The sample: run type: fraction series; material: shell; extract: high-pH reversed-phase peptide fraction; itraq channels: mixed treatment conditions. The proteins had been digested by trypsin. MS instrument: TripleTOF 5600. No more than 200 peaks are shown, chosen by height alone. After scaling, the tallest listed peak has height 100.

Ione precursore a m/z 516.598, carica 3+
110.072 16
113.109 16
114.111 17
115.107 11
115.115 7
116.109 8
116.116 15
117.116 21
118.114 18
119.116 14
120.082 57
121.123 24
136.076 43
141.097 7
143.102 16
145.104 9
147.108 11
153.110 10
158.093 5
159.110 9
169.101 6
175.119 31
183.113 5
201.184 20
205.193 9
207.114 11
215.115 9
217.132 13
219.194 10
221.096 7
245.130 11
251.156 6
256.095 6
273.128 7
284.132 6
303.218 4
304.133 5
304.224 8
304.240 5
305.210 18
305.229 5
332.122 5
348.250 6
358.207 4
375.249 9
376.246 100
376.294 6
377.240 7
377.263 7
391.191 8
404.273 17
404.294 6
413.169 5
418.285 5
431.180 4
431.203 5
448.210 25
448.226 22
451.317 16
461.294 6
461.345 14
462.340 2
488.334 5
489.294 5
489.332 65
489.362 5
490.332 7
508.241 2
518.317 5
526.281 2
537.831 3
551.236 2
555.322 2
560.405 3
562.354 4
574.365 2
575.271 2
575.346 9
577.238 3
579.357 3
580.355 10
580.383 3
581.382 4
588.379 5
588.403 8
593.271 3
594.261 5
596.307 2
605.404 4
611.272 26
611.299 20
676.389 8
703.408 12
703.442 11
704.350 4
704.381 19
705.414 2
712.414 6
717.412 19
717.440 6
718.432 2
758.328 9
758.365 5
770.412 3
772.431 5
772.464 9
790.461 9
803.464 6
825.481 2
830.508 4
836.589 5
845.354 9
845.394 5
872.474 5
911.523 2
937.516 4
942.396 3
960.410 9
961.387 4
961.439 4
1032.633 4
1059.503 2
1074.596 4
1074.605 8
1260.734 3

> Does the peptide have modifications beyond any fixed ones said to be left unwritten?
Yes, list an iTRAQ 8-plex tag on the N-terminus.

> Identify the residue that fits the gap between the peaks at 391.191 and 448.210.
The separation is 57.019, consistent with glycine (G) at residue mass 57.021.

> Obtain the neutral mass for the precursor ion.
1546.772 Da. Working: subtract the proton mass 1.00728 from the m/z, then multiply by 3.

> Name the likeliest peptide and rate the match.
(itraq8)-ALVDSFYGTDR, 99%

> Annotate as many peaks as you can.
113.11 is tag reporter, 114.11 is tag reporter, 115.11 is tag reporter, 115.12 is tag reporter, 116.11 is tag reporter, 116.12 is tag reporter, 117.12 is tag reporter, 118.11 is tag reporter, 119.12 is tag reporter, 121.12 is tag reporter, 136.08 is Y immonium, 158.09 is y(1)-NH3, 175.12 is y(1), 305.21 is whole tag, 348.25 is a(1), 376.25 is b(1), 391.19 is y(3), 431.18 is y(4)-NH3, 448.21 is y(4), 461.35 is a(2), 489.33 is b(2), 490.33 is b(2) isotope, 560.41 is a(3), 588.40 is b(3), 593.27 is y(5)-H2O, 594.26 is y(5)-NH3, 611.27 is y(5), 703.44 is b(4), 772.46 is b(5)-H2O, 790.46 is b(5), 845.39 is y(7), 937.52 is b(6), 942.40 is y(8)-H2O, 960.41 is y(8)

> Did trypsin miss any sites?
Count: 0.

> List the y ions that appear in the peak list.
y1, y3, y4, y5, y7 and y8.

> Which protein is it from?
Plastid lipid-associated protein/fibrillin conserved domain-containing protein (Ahy_A04g021162, A0A445DJV5), residues 90 to 100.